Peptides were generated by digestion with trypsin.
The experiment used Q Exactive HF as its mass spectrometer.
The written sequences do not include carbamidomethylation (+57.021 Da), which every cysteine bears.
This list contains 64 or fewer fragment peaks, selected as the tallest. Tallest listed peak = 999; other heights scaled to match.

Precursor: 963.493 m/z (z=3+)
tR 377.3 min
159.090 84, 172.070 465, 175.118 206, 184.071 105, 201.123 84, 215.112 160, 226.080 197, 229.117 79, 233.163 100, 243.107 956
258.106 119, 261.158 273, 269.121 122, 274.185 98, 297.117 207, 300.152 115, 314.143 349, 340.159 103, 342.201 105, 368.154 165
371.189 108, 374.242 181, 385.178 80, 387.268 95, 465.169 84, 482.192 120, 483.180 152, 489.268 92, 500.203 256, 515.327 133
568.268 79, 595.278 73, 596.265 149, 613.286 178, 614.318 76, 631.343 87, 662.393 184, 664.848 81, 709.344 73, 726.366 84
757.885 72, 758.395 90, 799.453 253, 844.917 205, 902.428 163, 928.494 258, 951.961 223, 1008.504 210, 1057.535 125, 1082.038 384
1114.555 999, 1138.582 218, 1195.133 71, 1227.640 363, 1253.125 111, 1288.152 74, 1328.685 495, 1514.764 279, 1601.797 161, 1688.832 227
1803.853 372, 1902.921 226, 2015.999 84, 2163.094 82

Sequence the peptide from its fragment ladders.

The precursor sits at m/z 963.493 with charge 3+, so the neutral mass is 2887.457 Da.

y ions, from the C-terminus, starting at water plus a proton (19.018):
y1 175.118: +156.100 = R
y2 274.185: +99.067 = V
y3 387.268: +113.083 = L/I
y4 515.327: +128.059 = Q
y5 662.393: +147.066 = F
y6 799.453: +137.060 = H
y7 928.494: +129.041 = E
y8 1057.535: +129.041 = E
y9 1114.555: +57.020 = G
y10 1227.640: +113.085 = L/I
y11 1328.685: +101.045 = T
y12 1514.764: +186.079 = W
y13 1601.797: +87.033 = S
y14 1688.832: +87.035 = S
y15 1803.853: +115.021 = D
y16 1902.921: +99.068 = V
y17 2015.999: +113.078 = L/I
Spacing between the final y ion and MH+: 872.47 = a gap (residues unknown)

b fragments, read from the N-terminus, starting with one proton (1.007):
b2 172.070: +171.063 = maybe G + N; order not shown
b3 243.107: +71.037 = A
b4 314.143: +71.036 = A
b5 385.178: +71.035 = A
b6 500.203: +115.025 = D
b7 613.286: +113.083 = L/I
b8 726.366: +113.080 = L/I

From b 726.366, y 2015.999 and the neutral mass: 147.11 = F

From these steps alone: [171.063 Da]AAADLLFLVDSSWTLGEEHFQLVR. I and L are not distinguished.

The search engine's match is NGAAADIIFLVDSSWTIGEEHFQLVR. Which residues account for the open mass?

- NG: calculated 171.064, observed 171.063
The whole peptide comes to 2887.450 Da, against 2887.457 measured.

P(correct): 99%
Fragment ions: 175.118 = y_1 | 274.185 = y_2 | 387.268 = y_3 | 515.327 = y_4 | 662.393 = y_5 | 799.453 = y_6 | 928.494 = y_7 | 1057.535 = y_8 | 1114.555 = y_9 | 1227.640 = y_10 | 614.318 = y_10++ | 1328.685 = y_11 | 664.848 = y_11++ | 1514.764 = y_12 | 757.885 = y_12++ | 1601.797 = y_13 | 1688.832 = y_14 | 844.917 = y_14++ | 1803.853 = y_15 | 902.428 = y_15++ | 1902.921 = y_16 | 951.961 = y_16++ | 2015.999 = y_17 | 1008.504 = y_17++ | 1082.038 = y_18++ | 1138.582 = y_19++ | 1195.133 = y_20++ | 1288.152 = y_22++ | 172.070 = b_2 | 243.107 = b_3 | 314.143 = b_4 | 385.178 = b_5 | 500.203 = b_6 | 613.286 = b_7 | 726.366 = b_8 | 226.080 = b_3-NH3 | 297.117 = b_4-NH3 | 368.154 = b_5-NH3 | 482.192 = b_6-H2O | 483.180 = b_6-NH3 | 595.278 = b_7-H2O | 596.265 = b_7-NH3 | 709.344 = b_8-NH3 | 215.112 = a_3 | 201.123 = internal DI-CO | 229.117 = internal DI | 233.163 = internal IF-CO | 258.106 = internal AAD | 261.158 = internal IF | 300.152 = internal ADI | 342.201 = internal DII | 371.189 = internal AADI | 374.242 = internal IIF | 489.268 = internal DIIF | 159.090 = imm(W)